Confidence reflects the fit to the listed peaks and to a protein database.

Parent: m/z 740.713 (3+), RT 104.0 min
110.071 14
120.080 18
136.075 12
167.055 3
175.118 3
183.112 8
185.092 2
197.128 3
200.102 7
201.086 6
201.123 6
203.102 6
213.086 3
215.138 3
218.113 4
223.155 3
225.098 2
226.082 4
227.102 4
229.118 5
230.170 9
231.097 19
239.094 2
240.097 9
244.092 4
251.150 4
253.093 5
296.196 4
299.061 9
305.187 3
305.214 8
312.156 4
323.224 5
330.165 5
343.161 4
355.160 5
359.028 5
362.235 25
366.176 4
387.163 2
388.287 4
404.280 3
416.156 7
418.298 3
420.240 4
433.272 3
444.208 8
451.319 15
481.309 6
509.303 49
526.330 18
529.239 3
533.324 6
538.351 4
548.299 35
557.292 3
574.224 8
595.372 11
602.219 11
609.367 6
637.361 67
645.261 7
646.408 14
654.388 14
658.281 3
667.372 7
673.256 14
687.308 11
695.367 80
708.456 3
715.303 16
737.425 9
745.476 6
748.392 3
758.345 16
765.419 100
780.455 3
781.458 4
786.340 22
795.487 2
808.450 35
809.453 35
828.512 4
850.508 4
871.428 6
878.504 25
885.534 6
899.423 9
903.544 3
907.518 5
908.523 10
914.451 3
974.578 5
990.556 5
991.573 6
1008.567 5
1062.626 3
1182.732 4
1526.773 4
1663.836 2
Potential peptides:
#1 (tmtpro)-GFQQILAGEYDHLPEQA (99%)
Modifications: a TMTpro tag on the N-terminus | Share of listed intensity explained: 39% | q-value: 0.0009 | Source protein: ATP synthase F(1) complex catalytic subunit beta, mitochondrial (Atp5f1b, P56480) | Protein's organism: Mus musculus | Order not fixed by the main ion series: L6-A7, G8-D11, P14-E15, Q16-A17
Assigned peaks: 110.071 immonium H | 120.080 immonium F | 136.075 immonium Y | 200.102 y2-H2O+ | 201.086 y2-NH3+ | 218.113 y2+ | 305.214 whole tag | 355.160 internal PEQ | 362.235 b1+ | 366.176 internal DHL | 416.156 internal YDH | 444.208 y4+ | 481.309 a2+ | 509.303 b2+ | 529.239 internal YDHL | 557.292 y5+ | 609.367 a3+ | 637.361 b3+ | 737.425 a4+ | 748.392 b4-NH3+ | 765.419 b4+ | 850.508 a5+ | 878.504 b5+ | 1062.626 b7+ | 1526.773 b11+ | 1663.836 b12+

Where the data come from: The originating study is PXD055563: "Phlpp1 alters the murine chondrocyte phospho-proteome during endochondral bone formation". Sample origin: Mus musculus. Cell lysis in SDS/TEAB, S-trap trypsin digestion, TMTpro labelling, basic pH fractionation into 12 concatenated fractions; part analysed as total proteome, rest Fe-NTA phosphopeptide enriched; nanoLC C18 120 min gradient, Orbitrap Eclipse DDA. Recorded for this sample: material: chondrocytes; extract: total protein (unenriched); fraction: 01. Digest: trypsin.